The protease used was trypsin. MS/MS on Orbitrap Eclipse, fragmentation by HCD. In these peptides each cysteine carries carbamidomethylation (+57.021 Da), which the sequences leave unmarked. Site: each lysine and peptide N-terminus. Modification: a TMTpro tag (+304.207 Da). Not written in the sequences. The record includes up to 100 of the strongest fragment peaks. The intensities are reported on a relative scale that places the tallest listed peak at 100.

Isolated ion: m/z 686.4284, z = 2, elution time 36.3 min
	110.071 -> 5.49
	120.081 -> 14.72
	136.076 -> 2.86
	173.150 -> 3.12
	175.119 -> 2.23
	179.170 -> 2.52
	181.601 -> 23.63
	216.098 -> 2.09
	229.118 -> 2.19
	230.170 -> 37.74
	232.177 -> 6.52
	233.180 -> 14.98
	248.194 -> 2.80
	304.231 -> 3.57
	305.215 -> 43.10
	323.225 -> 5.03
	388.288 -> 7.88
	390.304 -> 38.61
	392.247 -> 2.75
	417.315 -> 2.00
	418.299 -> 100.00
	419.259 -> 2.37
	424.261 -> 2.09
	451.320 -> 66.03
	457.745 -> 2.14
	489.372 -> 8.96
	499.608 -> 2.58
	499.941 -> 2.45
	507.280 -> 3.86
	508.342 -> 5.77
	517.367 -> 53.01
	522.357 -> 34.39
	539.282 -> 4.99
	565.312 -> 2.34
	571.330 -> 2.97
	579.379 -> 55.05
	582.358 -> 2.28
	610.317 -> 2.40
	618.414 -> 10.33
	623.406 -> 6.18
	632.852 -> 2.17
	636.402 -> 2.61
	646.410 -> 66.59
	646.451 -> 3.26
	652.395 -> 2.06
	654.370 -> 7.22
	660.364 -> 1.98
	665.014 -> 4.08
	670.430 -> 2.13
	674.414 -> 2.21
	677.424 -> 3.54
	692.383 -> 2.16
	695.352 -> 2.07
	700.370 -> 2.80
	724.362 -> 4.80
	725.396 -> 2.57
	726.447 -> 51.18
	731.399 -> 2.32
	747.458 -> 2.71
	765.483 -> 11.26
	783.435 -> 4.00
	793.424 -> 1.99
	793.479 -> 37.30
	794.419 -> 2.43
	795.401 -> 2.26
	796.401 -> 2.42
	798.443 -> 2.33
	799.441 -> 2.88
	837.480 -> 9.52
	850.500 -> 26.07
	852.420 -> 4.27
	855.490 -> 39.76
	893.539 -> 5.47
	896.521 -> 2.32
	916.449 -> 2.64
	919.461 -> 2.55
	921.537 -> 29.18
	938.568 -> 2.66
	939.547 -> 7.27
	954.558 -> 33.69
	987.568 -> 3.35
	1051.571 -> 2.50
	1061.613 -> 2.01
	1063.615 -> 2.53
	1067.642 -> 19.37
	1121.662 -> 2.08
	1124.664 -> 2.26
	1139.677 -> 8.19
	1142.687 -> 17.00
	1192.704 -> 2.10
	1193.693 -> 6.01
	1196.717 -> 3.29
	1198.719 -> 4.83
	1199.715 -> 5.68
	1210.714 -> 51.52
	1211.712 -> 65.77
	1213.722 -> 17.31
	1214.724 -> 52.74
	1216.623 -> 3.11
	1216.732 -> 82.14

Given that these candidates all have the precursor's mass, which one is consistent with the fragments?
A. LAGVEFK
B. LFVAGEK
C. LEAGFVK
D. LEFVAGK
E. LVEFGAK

E
Number of matched b and y ions: 4 for A, 4 for B, 4 for C, 7 for D and 12 for E.

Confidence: 0.99
Annotated peaks:
- 120.081: immonium F
- 229.118: int VE
- 305.215: cleaved tag
- 390.304: a1
- 418.299: b1
- 451.320: y1
- 489.372: a2
- 517.367: b2
- 522.357: y2
- 579.379: y3
- 618.414: a3
- 646.410: b3
- 677.424: parent-H2O^2+
- 726.447: y4
- 765.483: a4
- 793.479: b4
- 837.480: y5-H2O
- 850.500: b5
- 855.490: y5
- 893.539: a6
- 921.537: b6
- 954.558: y6